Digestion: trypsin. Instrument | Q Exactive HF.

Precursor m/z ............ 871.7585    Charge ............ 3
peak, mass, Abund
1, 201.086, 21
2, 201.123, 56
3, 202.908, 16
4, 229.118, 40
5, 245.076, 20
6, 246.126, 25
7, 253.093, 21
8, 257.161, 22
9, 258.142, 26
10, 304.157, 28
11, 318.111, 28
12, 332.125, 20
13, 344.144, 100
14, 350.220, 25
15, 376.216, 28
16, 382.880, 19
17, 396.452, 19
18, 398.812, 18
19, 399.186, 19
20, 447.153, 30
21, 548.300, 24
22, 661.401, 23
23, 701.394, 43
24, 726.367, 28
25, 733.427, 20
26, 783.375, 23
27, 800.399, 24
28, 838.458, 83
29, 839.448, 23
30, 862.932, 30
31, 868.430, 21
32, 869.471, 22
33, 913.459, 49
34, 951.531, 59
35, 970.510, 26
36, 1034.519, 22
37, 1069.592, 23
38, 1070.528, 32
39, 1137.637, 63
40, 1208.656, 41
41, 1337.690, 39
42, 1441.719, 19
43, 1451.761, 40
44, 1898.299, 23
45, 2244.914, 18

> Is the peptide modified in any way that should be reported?
Reportable modification: yes; carbamidomethylation on C9 and acetylation on K20.

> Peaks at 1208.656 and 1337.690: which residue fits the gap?
The step is 129.034; glutamate (E) has residue mass 129.043 and matches it.

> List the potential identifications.
VEDMAELTC(+57.02)LNEASVLHNLK(+42.01)ER
Assignment confidence: high

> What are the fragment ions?
201.086 internal-AE, 201.123 a(2), 229.118 b(2), 245.076 internal-ED, 258.142 internal-ASV, 304.157 y(2), 318.111 internal-DMA, 332.125 internal-MAE, 344.144 b(3), 447.153 internal-EDMA, 701.394 y(5), 726.367 y(12)++, 838.458 y(6), 862.932 y(14)++, 913.459 y(15)++, 951.531 y(7), 1034.519 y(17)++, 1137.637 y(9), 1208.656 y(10), 1337.690 y(11), 1451.761 y(12)
Likely interfering peptide: VIHDNFGIVEGLM(+15.99)TTVHAITATQK (3+), giving 376.216 y(3), 548.300 y(5), 783.375 b(7), 1069.592 y(10)